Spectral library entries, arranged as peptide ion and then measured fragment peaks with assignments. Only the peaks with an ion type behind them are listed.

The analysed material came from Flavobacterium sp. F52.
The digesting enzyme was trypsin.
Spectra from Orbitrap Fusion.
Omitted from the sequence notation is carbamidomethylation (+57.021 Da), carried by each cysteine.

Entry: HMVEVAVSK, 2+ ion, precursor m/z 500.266
234.146 <8.5> "y2"
241.114 <12.5> "a2"
269.107 <21.4> "b2"
333.214 <10.6> "y3"
360.158 <13.0> "internal-MVE"
368.175 <14.4> "b3"
399.224 <14.9> "internal-VEVA"
404.250 <10.2> "y4"
491.265 <6.1> "prec-H2O^2+"
497.215 <41.2> "b4"
568.292 <13.2> "a5"
596.283 <54.6> "b5"
632.357 <9.2> "y6"
639.323 <6.4> "a6"
667.320 <100.0> "b6"
731.427 <62.7> "y7"
766.388 <39.3> "b7"
862.467 <23.5> "y8"
Conf.: 0.99

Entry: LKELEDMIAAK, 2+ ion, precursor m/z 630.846
242.190 <7.9> "b2"
289.189 <12.3> "y3"
343.234 <6.5> "a3"
353.216 <11.5> "b3-H2O"
358.161 <8.3> "internal-LED"
360.158 <4.8> "internal-DMI"
371.227 <40.0> "b3"
376.116 <4.8> "internal-EDM"
402.271 <9.1> "y4"
487.199 <5.5> "internal-ELED"
489.201 <5.9> "internal-LEDM"
533.310 <17.3> "y5"
565.787 <10.8> "y10-NH3^2+"
574.302 <73.4> "y10^2+"
621.845 <7.5> "prec-H2O^2+"
622.334 <9.1> "prec-NH3^2+"
648.335 <17.3> "y6"
728.388 <7.1> "b6"
777.374 <41.7> "y7"
859.424 <4.7> "b7"
890.463 <47.4> "y8"
1001.495 <10.9> "y9-H2O"
1019.505 <100.0> "y9"
Conf.: 0.99

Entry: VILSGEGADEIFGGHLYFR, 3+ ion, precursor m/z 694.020
387.187 <6.9> "internal-LSGE"
485.248 <12.4> "y3"
598.328 <8.1> "y4"
599.330 <8.7> "b6"
619.822 <5.9> "y10^2+"
677.331 <11.0> "y11^2+"
712.851 <13.6> "y12^2+"
741.360 <25.7> "y13^2+"
741.865 <42.4> "b15^2+"
792.413 <10.7> "y6"
805.878 <7.6> "y14^2+"
834.393 <47.6> "y15^2+"
849.436 <45.0> "y7"
868.905 <7.7> "y16-H2O^2+"
869.409 <10.2> "y16-H2O^2+ isotope"
877.905 <100.0> "y16^2+"
925.446 <6.3> "y17-H2O^2+"
925.946 <9.7> "y17-NH3^2+"
934.450 <86.0> "y17^2+"
996.504 <52.9> "y8"
Conf.: 0.99